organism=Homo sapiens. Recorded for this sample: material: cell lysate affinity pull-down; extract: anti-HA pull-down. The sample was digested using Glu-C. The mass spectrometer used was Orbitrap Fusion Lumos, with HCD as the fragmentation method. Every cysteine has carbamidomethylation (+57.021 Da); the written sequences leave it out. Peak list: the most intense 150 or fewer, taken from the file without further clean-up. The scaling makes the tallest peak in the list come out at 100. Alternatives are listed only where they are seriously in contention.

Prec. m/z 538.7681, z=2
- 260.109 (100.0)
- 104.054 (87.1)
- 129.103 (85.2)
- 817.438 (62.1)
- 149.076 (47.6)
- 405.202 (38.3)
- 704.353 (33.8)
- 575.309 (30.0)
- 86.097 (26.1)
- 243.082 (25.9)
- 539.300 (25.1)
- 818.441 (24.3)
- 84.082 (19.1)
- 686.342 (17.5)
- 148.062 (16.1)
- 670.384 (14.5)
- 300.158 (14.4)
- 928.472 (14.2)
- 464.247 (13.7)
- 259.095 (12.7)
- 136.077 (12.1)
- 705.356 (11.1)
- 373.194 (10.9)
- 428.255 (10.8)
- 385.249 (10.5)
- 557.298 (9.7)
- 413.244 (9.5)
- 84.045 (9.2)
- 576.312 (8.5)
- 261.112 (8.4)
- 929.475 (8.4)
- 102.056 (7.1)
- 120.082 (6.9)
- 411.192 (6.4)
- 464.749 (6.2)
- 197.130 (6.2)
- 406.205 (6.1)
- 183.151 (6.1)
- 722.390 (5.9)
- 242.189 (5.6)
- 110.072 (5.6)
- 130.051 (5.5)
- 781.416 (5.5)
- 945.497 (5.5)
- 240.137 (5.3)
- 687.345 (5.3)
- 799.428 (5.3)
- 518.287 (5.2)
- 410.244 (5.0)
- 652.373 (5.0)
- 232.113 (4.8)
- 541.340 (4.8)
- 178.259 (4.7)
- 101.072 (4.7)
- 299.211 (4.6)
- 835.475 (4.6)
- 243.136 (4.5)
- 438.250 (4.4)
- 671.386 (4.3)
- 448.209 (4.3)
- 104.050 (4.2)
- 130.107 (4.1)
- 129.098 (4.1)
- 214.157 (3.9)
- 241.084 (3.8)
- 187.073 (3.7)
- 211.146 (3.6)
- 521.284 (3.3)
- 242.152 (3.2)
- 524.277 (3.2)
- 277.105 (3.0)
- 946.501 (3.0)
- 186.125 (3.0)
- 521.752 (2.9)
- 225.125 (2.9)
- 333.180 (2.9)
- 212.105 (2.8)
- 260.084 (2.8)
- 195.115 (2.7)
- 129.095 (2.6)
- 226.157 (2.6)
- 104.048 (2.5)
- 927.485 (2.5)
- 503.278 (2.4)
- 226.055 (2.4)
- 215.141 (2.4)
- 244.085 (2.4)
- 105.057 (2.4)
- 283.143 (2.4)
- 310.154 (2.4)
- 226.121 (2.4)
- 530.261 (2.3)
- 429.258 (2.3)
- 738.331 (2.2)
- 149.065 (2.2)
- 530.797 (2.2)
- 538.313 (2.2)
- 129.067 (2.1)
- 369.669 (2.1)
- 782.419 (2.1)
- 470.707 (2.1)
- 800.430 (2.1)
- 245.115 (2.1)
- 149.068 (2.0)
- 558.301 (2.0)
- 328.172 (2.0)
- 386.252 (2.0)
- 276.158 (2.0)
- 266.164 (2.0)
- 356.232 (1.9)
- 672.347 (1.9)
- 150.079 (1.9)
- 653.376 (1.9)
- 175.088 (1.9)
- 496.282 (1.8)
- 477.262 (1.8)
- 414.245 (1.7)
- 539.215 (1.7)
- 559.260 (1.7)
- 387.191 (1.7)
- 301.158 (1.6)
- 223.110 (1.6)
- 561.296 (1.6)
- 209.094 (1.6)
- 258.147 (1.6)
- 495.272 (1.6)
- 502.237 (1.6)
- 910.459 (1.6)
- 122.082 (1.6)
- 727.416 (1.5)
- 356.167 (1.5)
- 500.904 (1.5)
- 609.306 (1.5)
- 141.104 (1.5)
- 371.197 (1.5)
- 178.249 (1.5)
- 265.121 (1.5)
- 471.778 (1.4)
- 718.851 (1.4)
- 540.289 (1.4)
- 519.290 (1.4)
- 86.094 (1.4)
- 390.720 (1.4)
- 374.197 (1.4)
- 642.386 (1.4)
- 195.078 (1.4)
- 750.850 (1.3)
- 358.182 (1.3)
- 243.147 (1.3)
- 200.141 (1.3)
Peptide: MQIEGLKEE
Confidence: 99%
Modified residues: none | Chemical formula: C45H77N11O17S | Theoretical neutral mass: 1075.5220 Da | Matched intensity: 65% | Backbone bonds with an ion: 8 of 8 | Residues whose order the peaks leave open: none
Interpreted peaks:
* 148.062 = y1 +E
* 277.105 = y2 +E
* 405.202 = y3 +K
* 518.287 = y4 +L
* 575.309 = y5 +G
* 704.353 = y6 +E
* 817.438 = y7 +I
* 945.497 = y8 +Q
* 260.109 = b2 +MQ
* 373.194 = b3 +I
* 502.237 = b4 +E
* 559.260 = b5 +G
* 672.347 = b6 +L
* 130.051 = y1-H2O
* 259.095 = y2-H2O
* 387.191 = y3-H2O
* 557.298 = y5-H2O
* 686.342 = y6-H2O
* 799.428 = y7-H2O
* 927.485 = y8-H2O
* 928.472 = y8-NH3
* 464.247 = y8-H2O 2+
* 243.082 = b2-NH3
* 356.167 = b3-NH3
* 232.113 = a2
* 530.261 = parent-NH3 2+
* 187.073 = internal EG
* 214.157 = internal QI-CO
* 215.141 = internal IE-CO
* 225.125 = internal IE-H2O
* 240.137 = internal KE-H2O
* 242.152 = internal QI
* 242.189 = internal LK
* 243.136 = internal IE
* 258.147 = internal KE
* 299.211 = internal GLK
* 300.158 = internal IEG
* 371.197 = internal QIE
* 413.244 = internal IEGL
* 428.255 = internal EGLK
* 84.045 = imm. E-H2O
* 84.082 = imm. K-NH3
* 86.097 = imm. L/I
* 101.072 = imm. Q
* 102.056 = imm. E
* 104.054 = imm. M
* 105.057 = imm. M isotope
* 149.065 = y1 isotope
* 244.085 = b2-NH3 isotope
* 261.112 = b2 isotope
* 301.158 = internal IEG isotope
* 374.197 = b3 isotope
* 406.205 = y3 isotope
* 414.245 = internal IEGL isotope
* 429.258 = internal EGLK isotope
* 464.749 = y8-H2O 2+ isotope
* 519.290 = y4 isotope
* 558.301 = y5-H2O isotope
* 576.312 = y5 isotope
* 687.345 = y6-H2O isotope
* 705.356 = y6 isotope
* 800.430 = y7-H2O isotope
* 818.441 = y7 isotope
* 929.475 = y8-NH3 isotope
* 946.501 = y8 isotope